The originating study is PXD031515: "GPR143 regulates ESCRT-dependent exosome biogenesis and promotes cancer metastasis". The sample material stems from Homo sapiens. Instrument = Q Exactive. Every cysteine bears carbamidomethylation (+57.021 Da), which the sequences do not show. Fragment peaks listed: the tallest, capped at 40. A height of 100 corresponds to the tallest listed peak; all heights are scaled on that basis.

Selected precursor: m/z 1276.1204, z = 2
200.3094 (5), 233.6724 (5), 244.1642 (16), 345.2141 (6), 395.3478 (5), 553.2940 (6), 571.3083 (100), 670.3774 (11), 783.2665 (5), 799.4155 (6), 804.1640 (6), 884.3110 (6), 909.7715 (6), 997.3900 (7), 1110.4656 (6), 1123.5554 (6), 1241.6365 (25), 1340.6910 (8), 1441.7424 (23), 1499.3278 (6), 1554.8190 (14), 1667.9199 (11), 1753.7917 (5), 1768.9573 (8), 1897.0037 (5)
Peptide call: DSSSM[+15.9949]MQTLLTVTQNVEVPETPK
How sure: tentative, 60%
Next best: DSSSMM[+15.9949]QTLLTVTQNVEVPETPK [tentative, 40%]
Positional isomers that this scan does not fully resolve.
Source protein: Melanoma-associated antigen D2 (MAGED2, Q9UNF1); Position in protein: 22-44; Measured neutral mass: 2550.226 Da
Interpreted peaks (best match): y5 571.3083; y11 1241.6365; y13 1441.7424; y2 244.1642; y14 1554.8190; y6 670.3774; y15 1667.9199; y12 1340.6910; y16 1768.9573; b9 997.3900; b8 884.3110; b10 1110.4656; y3 345.2141; y7 799.4155; y5-H2O 553.2940; y10-NH3 1123.5554; y17 1897.0037; b7 783.2665